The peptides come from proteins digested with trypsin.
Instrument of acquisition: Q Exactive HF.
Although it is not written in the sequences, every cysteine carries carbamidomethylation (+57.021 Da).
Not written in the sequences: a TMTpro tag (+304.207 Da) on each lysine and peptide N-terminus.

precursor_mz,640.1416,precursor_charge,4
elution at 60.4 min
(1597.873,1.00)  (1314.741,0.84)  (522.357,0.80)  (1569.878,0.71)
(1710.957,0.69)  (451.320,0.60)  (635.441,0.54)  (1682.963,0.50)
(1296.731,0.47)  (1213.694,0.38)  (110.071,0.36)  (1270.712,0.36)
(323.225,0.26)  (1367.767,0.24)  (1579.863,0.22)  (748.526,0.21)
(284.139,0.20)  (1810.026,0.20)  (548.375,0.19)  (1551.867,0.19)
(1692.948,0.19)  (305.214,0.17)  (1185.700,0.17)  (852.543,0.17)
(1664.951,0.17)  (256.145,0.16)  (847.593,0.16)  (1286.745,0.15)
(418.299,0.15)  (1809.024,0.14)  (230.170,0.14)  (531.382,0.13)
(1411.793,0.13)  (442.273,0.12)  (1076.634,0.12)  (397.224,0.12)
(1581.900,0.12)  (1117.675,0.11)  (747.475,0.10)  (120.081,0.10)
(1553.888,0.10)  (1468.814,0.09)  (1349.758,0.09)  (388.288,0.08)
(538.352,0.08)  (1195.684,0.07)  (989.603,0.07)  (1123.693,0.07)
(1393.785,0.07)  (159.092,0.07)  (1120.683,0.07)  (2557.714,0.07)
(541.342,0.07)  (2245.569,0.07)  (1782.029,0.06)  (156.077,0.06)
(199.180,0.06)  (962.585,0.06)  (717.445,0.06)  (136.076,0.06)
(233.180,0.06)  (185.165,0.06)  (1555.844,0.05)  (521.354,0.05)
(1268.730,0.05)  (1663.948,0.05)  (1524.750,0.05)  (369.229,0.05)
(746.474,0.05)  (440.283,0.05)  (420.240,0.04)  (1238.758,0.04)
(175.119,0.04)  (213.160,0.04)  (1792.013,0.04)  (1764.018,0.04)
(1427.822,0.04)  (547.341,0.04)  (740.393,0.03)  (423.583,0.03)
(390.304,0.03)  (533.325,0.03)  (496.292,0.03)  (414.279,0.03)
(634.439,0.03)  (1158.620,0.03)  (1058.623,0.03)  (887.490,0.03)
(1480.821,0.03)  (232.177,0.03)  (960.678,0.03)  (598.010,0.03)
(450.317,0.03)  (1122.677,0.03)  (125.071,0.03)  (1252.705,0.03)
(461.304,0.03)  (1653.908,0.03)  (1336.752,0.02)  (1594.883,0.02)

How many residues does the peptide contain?
It contains 14 residues.

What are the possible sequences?
1. KDHSHTPWIVIIAK [confident]

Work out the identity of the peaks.
1597.873 b8
1314.741 b6
522.357 y2
1569.878 a8
1710.957 b9
451.320 y1
635.441 y3
1682.963 a9
1296.731 b6-H2O
1213.694 b5
110.071 imm. H
1579.863 b8-H2O
748.526 y4
284.139 int(PW)
1810.026 b10
1692.948 b9-H2O
305.214 tag ion
1185.700 a5
852.543 b2
256.145 int(PW-CO)
847.593 y5
1286.745 a6
1411.793 b7
1076.634 b4
397.224 int(PWI)
1195.684 b5-H2O
989.603 b3
1393.785 b7-H2O
159.092 imm. W
1782.029 a10
185.165 int(IV-CO)
213.160 int(IV)
1792.013 b10-H2O
496.292 int(PWIV)
1058.623 b4-H2O
960.678 y6

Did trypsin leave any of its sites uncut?
The peptide has 1, after K1.

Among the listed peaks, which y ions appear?
y1, y2, y3, y4, y5 and y6.